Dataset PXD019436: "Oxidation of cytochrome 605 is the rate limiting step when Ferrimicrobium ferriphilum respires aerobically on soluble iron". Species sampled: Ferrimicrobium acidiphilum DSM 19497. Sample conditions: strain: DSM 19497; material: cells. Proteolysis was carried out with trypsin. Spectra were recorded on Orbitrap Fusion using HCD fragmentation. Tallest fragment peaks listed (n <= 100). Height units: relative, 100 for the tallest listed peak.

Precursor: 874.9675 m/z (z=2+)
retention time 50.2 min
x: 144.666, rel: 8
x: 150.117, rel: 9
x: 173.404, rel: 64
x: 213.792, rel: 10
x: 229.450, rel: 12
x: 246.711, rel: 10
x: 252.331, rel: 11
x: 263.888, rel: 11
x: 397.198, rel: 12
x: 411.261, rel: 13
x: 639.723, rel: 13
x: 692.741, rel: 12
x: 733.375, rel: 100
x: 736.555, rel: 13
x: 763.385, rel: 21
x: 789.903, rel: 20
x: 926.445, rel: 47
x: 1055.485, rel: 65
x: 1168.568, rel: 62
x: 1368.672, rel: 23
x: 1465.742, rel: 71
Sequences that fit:
  GLLPSILEYMEASGLR [good]
Modifications: none
Formula: C78H129N19O24S
Calculated monoisotopic mass: 1747.9179 Da
Intensity explained: 66%
Cleavages seen: 6 of 15
Protein: Putative FAD-linked oxidoreductase (FEAC_13410, A0A0D8FV77)
Protein positions: 246-261
Species: Ferrimicrobium acidiphilum
Neutral mass: 1747.920 Da
Order not shown by the fragments: G1-L3, S5-I6, M10-R16
Identified fragments: y13++ = 733.375; y13 = 1465.742; y9 = 1055.485; y10 = 1168.568; y8 = 926.445; y12 = 1368.672; y7 = 763.385; internal LLPS = 411.261